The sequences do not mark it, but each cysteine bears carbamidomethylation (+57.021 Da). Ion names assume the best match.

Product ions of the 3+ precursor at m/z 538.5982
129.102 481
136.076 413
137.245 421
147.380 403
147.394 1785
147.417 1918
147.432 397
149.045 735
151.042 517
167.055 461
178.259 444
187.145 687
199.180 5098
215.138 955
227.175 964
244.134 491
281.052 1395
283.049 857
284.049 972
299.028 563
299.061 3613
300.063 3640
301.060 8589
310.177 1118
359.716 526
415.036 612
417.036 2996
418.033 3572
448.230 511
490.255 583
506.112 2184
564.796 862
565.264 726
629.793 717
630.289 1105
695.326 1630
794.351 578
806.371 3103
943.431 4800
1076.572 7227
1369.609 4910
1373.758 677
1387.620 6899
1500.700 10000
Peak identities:
129.102 → y1-H2O
136.076 → imm(Y)
199.180 → a2
227.175 → b2
310.177 → y2
565.264 → y9++
629.793 → y10++
806.371 → y6
943.431 → y7
1369.609 → y11-H2O
1387.620 → y11
1500.700 → y12
Proposed peptides: {"ILEESVHTEEHYK": "99%"}
Modifications: none | Elemental formula: C71H108N18O25 | Theoretical neutral mass: 1612.7733 Da | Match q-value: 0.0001 | Measured neutral mass: 1612.773 Da

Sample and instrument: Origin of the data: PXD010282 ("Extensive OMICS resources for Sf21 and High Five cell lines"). The study's record names Spodoptera frugiperda and Trichoplusia ni. Proteolysis: trypsin. Where isotope peaks gave a fragment's charge, it was converted to its singly charged m/z.